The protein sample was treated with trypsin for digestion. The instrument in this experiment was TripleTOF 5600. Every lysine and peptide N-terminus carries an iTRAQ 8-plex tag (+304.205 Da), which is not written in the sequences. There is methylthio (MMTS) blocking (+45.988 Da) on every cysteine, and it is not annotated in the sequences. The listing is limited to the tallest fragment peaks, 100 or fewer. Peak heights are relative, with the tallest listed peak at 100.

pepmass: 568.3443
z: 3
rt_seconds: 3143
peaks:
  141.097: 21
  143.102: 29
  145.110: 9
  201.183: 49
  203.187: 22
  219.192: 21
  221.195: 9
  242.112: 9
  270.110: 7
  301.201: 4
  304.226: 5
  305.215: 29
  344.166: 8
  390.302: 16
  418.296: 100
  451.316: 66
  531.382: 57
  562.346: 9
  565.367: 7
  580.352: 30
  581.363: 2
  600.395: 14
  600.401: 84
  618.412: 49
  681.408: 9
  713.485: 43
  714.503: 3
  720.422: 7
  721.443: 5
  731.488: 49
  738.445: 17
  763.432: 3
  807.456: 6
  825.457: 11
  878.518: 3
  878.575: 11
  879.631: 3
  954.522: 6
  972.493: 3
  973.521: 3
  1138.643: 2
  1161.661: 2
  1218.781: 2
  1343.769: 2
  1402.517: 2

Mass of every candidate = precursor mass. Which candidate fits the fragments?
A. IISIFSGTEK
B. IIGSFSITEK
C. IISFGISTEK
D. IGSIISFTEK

Answer: A

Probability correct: 0.99
Annotated peaks: 418.296 -> b1, 600.401 -> b3-H2O, 451.316 -> y1, 531.382 -> b2, 618.412 -> b3, 731.488 -> b4, 713.485 -> b4-H2O, 580.352 -> y2, 390.302 -> a1, 878.575 -> b5, 825.457 -> y5, 562.346 -> prec-H2O³⁺, 681.408 -> y3, 720.422 -> y4-H2O, 954.522 -> y6-H2O, 807.456 -> y5-H2O